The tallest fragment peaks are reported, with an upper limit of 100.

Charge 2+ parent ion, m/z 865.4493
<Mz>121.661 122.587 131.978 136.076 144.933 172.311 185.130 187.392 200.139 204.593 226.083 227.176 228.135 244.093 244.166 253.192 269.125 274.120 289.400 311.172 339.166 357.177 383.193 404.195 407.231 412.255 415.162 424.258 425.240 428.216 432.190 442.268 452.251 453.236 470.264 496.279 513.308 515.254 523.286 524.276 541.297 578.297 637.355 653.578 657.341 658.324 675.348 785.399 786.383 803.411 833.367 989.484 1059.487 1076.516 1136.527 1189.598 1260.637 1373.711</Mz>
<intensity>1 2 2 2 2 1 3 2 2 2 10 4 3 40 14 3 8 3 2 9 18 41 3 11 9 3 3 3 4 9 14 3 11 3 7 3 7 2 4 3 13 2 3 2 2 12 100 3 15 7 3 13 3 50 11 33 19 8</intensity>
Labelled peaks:
244.166 y2+ +PK
407.231 y3+ +Y
578.297 y5+ +GN
675.348 y6+ +P
803.411 y7+ +Q
989.484 y8+ +W
1076.516 y9+ +S
1189.598 y10+ +I
1260.637 y11+ +A
1373.711 y12+ +L
244.093 b2+ +EN
357.177 b3+ +L
470.264 b4+ +L
541.297 b5+ +A
658.324 y6-NH3+
786.383 y7-NH3+
1059.487 y9-NH3+
226.083 b2-H2O+
339.166 b3-H2O+
452.251 b4-H2O+
453.236 b4-NH3+
523.286 b5-H2O+
524.276 b5-NH3+
637.355 b6-NH3+
442.268 a4+
513.308 a5+
185.130 int(LA)
200.139 int(NL-CO)
227.176 int(LL)
228.135 int(NL)
269.125 int(PGN)
274.120 int(SW)
412.255 int(NLLA)
432.190 int(PGNY)
136.076 Y immonium
Best match: ENLLAISWQPGNYPK
How sure: 99%
Other contenders: none
Modifications: none; Elemental formula: C80H120N20O23; Calculated mass: 1728.8835 Da; Protein: Eukaryotic translation initiation factor 2A (LOC113492764, A0A7E5VD70); Position in protein: 403-417; Organism: Trichoplusia ni; Residues whose order the peaks leave open: E1-N2, G11-N12, P14-K15

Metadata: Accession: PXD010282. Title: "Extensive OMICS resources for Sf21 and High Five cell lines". Organisms in this study: Spodoptera frugiperda and Trichoplusia ni. The sample: strain: High Five; material: cells; extract: tryptic peptides, high pH reversed-phase prefractionated; method: MaxQuant Andromeda peak list, HCD FTMS. The digest was prepared with trypsin. Charge deconvolution was applied to those fragments whose charge was readable.